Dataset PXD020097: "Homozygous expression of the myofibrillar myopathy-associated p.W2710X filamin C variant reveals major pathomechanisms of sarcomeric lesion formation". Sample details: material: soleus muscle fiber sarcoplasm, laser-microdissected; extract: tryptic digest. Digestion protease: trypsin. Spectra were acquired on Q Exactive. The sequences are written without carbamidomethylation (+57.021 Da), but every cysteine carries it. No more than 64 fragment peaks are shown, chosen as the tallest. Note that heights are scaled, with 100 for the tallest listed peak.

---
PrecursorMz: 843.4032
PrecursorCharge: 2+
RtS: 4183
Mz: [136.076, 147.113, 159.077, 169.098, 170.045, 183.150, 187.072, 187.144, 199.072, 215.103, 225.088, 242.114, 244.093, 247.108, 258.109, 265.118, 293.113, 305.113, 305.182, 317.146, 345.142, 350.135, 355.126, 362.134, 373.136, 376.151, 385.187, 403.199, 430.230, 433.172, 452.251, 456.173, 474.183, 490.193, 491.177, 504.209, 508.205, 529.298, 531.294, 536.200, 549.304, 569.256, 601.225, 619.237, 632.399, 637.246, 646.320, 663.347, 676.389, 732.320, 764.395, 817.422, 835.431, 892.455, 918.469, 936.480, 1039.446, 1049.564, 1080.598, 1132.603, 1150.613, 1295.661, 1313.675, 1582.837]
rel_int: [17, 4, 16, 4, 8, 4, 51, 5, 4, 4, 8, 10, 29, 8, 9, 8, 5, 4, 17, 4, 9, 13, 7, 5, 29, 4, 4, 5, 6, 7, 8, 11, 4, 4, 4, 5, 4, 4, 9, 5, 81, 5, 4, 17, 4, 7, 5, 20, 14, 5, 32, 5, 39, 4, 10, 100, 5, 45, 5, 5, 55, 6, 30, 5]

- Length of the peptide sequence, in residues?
  The peptide is 16 residues long.

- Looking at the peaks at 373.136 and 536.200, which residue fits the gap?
  Subtraction gives 163.064, which matches the residue mass of tyrosine (Y) (163.063).

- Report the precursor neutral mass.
  1684.792 Da, from (m/z − 1.00728) × 2.

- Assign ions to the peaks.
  [(147.113, "y1"), (305.182, "y3"), (452.251, "y4"), (549.304, "y5"), (663.347, "y6"), (764.395, "y7"), (835.431, "y8"), (936.480, "y9"), (1049.564, "y10"), (1150.613, "y11"), (1313.675, "y12"), (187.072, "b2"), (244.093, "b3"), (373.136, "b4"), (536.200, "b5"), (637.246, "b6"), (531.294, "y5-H2O"), (646.320, "y6-NH3"), (817.422, "y8-H2O"), (918.469, "y9-H2O"), (1132.603, "y11-H2O"), (1295.661, "y12-H2O"), (355.126, "b4-H2O"), (619.237, "b6-H2O"), (732.320, "b7-H2O"), (159.077, "a2"), (345.142, "a4"), (508.205, "a5"), (247.108, "internal YT-H2O"), (258.109, "internal AGE"), (265.118, "internal YT"), (293.113, "internal EY"), (350.135, "internal GEY"), (403.199, "internal PFGT"), (136.076, "imm Y")]

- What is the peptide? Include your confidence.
  DAGEYTITATNPFGTK
Posterior probability: 0.99
Competing matches: -

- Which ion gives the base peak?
  The peak at m/z 936.480 comes from y9, that is, the last 9 residues (TATNPFGTK), charge 1+.

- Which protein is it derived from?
  Titin (Ttn, A2ASS6), residues 22235 to 22250.